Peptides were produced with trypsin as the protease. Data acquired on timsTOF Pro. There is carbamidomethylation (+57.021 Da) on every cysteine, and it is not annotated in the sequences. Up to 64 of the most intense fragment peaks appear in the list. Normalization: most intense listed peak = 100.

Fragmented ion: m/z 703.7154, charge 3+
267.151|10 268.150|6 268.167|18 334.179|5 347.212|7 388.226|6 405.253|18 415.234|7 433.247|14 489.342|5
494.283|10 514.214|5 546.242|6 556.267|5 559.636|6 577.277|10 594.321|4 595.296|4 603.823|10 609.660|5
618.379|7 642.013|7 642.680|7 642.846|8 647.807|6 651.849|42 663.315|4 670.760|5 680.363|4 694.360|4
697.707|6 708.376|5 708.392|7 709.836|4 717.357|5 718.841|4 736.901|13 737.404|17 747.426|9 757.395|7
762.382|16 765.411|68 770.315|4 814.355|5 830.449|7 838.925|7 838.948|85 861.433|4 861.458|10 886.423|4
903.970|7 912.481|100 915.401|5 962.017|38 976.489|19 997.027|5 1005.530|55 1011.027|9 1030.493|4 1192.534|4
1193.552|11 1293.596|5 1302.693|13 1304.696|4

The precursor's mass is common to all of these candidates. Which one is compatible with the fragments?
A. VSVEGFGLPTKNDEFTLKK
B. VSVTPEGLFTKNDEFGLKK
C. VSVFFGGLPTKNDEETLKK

C, i.e. VSVFFGGLPTKNDEETLKK. In terms of matched b and y ions, the counts are 5 for A, 4 for B and 16 for C.

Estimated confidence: 99%
Annotated peaks: 912.481 -> y16^2+; 838.948 -> y15^2+; 765.411 -> y14^2+; 1005.530 -> b10; 651.849 -> y11^2+; 962.017 -> y17^2+; 976.489 -> y8; 405.253 -> a4; 268.167 -> b3-18; 737.404 -> y13^2+ iso1; 433.247 -> b4; 1302.693 -> y11; 736.901 -> y13^2+; 747.426 -> y6; 642.846 -> y11-18^2+; 903.970 -> y16-17^2+; 830.449 -> y15-17^2+; 708.392 -> y12^2+; 618.379 -> y5; 415.234 -> b4-18; 697.707 -> precursor-18^3+; 489.342 -> y4; 997.027 -> y18-17^2+; 334.179 -> internal SVF; 694.360 -> b7; 861.433 -> b16^2+; 594.321 -> y10-18^2+
Probably mixed in: LTSEDVVDQICK (2+), giving 546.242 -> b5; 663.315 -> y5; 762.382 -> y6; 1293.596 -> y11